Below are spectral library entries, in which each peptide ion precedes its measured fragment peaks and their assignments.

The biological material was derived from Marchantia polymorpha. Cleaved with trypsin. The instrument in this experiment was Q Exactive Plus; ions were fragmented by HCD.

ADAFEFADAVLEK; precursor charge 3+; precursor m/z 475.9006
m/z 102.0552 intensiteit 6 immonium E
m/z 103.0541 intensiteit 2
m/z 115.0864 intensiteit 2
m/z 120.0808 intensiteit 100 immonium F
m/z 129.1021 intensiteit 6 y1-H2O
m/z 130.0860 intensiteit 7 y1-NH3
m/z 136.0755 intensiteit 5
m/z 141.0657 intensiteit 12
m/z 143.1178 intensiteit 3 int AV-CO
m/z 147.1125 intensiteit 14 y1
m/z 159.0761 intensiteit 14 a2
m/z 171.1125 intensiteit 3 int AV
m/z 185.1646 intensiteit 3 int VL-CO
m/z 187.0708 intensiteit 26 b2
m/z 191.1174 intensiteit 17 int AF-CO
m/z 213.0863 intensiteit 2
m/z 213.1593 intensiteit 3 int VL
m/z 215.1392 intensiteit 5 int LE-CO
m/z 219.1124 intensiteit 13 int AF
m/z 230.1128 intensiteit 2 a3
m/z 231.1125 intensiteit 2
m/z 239.0939 intensiteit 2
m/z 240.1328 intensiteit 4
m/z 243.1342 intensiteit 6 int LE
m/z 249.1227 intensiteit 8 int FE-CO
m/z 258.1081 intensiteit 24 b3
m/z 258.1440 intensiteit 15 y2-H2O
m/z 276.1552 intensiteit 16 y2
m/z 277.1174 intensiteit 15 int FE
m/z 286.1389 intensiteit 14 int DAV
m/z 289.1173 intensiteit 3
m/z 295.1021 intensiteit 2
m/z 311.1710 intensiteit 3
m/z 316.1180 intensiteit 3
m/z 329.1815 intensiteit 2
m/z 330.1438 intensiteit 3 int AFE-H2O
m/z 334.1390 intensiteit 9 int DAF
m/z 348.1543 intensiteit 9 int AFE
m/z 357.1761 intensiteit 3 int ADAV
m/z 359.1702 intensiteit 5
m/z 360.1530 intensiteit 7
m/z 369.1240 intensiteit 3
m/z 377.1818 intensiteit 8 a4
m/z 387.1516 intensiteit 4
m/z 389.2384 intensiteit 30 y3
m/z 399.2220 intensiteit 3 int DAVL
m/z 405.1765 intensiteit 7 b4
m/z 424.1855 intensiteit 3 int FEF
m/z 445.1700 intensiteit 5
m/z 463.1812 intensiteit 7 int DAFE
m/z 488.3070 intensiteit 16 y4
m/z 489.1978 intensiteit 3
m/z 506.2224 intensiteit 4 a5
m/z 516.2079 intensiteit 5 b5-H2O
m/z 534.2187 intensiteit 12 b5
m/z 559.3431 intensiteit 15 y5
m/z 592.2372 intensiteit 4
m/z 610.2464 intensiteit 3
m/z 653.2896 intensiteit 2 a6
m/z 656.3568 intensiteit 2 y6-H2O
m/z 674.3710 intensiteit 30 y6
m/z 681.2830 intensiteit 4 b6
m/z 745.4081 intensiteit 15 y7
m/z 892.4768 intensiteit 6 y8
Chance of being right: 99%